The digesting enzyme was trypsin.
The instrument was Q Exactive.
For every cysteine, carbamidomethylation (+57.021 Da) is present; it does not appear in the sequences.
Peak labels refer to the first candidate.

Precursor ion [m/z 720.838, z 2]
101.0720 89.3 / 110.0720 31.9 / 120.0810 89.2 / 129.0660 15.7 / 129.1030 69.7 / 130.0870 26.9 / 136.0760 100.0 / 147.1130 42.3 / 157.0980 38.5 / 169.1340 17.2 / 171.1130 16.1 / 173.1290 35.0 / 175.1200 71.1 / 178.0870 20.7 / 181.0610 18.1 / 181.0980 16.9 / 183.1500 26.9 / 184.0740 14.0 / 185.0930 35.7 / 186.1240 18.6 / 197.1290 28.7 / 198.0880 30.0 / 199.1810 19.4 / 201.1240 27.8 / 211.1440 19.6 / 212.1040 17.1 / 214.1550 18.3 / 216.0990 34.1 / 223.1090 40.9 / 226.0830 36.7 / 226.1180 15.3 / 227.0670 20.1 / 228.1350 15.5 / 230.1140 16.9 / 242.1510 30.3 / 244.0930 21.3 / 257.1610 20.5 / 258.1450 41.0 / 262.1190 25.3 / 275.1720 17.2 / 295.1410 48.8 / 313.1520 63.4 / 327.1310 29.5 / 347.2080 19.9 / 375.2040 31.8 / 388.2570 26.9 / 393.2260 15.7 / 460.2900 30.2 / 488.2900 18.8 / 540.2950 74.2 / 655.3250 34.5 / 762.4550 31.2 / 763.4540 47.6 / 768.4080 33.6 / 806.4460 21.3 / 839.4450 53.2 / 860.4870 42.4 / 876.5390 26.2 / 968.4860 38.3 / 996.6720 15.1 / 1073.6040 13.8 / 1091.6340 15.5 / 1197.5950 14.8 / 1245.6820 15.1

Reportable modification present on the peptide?
No modification to report.

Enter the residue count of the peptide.
The peptide has 12 residues.

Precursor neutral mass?
The value is 1439.661 Da, the product of (m/z − 1.00728) and 2.

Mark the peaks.
* 175.12 = y1 +R
* 393.23 = y3 +FA
* 540.30 = y4 +F
* 655.33 = y5 +D
* 768.41 = y6 +L
* 839.45 = y7 +A
* 968.49 = y8 +E
* 1197.60 = y10 +TQ
* 244.09 = b2 +QD
* 226.08 = b2-H2O
* 227.07 = b2-NH3
* 327.13 = b3-H2O
* 101.07 = a1
* 216.10 = a2
* 120.08 = immonium F

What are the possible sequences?
QDTQEALDFFAR
Est. probability: 0.99